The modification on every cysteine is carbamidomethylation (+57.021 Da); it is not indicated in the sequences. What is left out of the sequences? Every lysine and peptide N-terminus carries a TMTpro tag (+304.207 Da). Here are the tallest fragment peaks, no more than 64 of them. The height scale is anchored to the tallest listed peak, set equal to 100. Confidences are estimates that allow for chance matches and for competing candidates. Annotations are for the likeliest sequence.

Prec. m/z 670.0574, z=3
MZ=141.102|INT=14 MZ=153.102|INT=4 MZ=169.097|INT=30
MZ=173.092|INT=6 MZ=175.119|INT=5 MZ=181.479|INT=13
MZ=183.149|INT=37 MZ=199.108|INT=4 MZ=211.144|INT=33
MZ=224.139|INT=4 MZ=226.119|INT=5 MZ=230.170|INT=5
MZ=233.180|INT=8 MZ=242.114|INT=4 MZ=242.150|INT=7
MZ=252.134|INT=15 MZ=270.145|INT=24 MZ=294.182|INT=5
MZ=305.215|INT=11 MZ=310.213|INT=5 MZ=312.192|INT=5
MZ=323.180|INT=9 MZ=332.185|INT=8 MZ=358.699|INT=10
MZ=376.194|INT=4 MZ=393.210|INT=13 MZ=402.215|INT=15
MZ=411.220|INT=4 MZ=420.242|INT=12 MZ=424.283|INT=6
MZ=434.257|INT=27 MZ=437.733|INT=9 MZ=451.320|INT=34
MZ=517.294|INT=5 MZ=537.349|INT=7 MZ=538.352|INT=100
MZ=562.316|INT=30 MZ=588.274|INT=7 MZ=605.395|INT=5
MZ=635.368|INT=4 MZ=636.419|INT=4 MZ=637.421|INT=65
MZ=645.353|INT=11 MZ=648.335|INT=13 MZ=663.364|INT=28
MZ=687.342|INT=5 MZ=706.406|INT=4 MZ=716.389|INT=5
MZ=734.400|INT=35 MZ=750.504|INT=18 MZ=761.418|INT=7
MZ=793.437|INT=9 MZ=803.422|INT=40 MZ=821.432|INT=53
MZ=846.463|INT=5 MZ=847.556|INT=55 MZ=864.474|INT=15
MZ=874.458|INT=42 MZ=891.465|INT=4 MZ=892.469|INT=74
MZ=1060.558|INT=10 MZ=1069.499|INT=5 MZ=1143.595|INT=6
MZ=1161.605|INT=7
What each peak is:
451.320	y1 +K
538.352	y2 +S
637.421	y3 +V
750.504	y4 +L
847.556	y5 +P
424.283	y5^2
434.257	b1 +E
562.316	b2 +Q
663.364	b3 +T
734.400	b4 +A
821.432	b5 +S
892.469	b6 +A
1060.558	b8 +PA
1161.605	b9 +T
645.353	b3-18
716.389	b4-18
803.422	b5-18
874.458	b6-18
1143.595	b9-18
635.368	a3
706.406	a4
793.437	a5
864.474	a6
141.102	internal-AP-28
169.097	internal-AP
173.092	internal-TA
183.149	internal-PL-28
199.108	internal-TP
211.144	internal-PL
252.134	internal-PAT-18
270.145	internal-PAT
294.182	internal-TPL-18
310.213	internal-PLV
312.192	internal-TPL
305.215	tag ion
Best match: EQTASAPATPLVSK
Probability correct: 99%
Alternative assignments: nothing close
Modified residues: only the fixed ones; Calculated monoisotopic mass: 2007.1498 Da; Mass error: +0.3 ppm; Share of listed intensity explained: 81%; Backbone bonds with an ion: 12 of 13; Protein match: Cordon-bleu protein-like 1 (Cobll1, Q3UMF0); Organism: Mus musculus; Measured neutral mass: 2007.150 Da; Order not fixed by the main ion series: P7-A8

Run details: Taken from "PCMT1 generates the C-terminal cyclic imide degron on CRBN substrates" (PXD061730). The study's record names Homo sapiens and Mus musculus. Sample conditions: run type: fraction series; material: hippocampus; tmt channels: wild type and Crbn knockout mice (4 each); fraction: 7. enzyme=trypsin. Setup: Orbitrap Eclipse, HCD.